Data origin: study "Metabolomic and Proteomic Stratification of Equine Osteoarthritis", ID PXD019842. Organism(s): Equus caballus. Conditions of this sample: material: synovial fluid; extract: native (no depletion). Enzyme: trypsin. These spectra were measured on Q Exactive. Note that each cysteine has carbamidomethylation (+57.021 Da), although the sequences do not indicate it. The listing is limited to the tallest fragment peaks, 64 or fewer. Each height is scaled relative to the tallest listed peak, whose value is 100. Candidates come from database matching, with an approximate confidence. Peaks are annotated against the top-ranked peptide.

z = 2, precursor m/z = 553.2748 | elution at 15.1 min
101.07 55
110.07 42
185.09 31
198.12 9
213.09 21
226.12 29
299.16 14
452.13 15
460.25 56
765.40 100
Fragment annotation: 460.25 is y4; 299.16 is y5^2; 765.40 is y7; 213.09 is b2; 185.09 is a2; 198.12 is internal PQ-CO; 226.12 is internal PQ; 101.07 is imm. Q; 110.07 is imm. H
Peptide matches:
1) DPQPAHPSTR: 90%
Modifications: none | Calculated mass: 1104.5312 Da | Intensity explained: 96% | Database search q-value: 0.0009 | Protein: Myocilin (MYOC, F6QKR7) | Observed mass: 1104.535 Da | Stretches of unproven order: D1-P2, P4-A5, P7-R10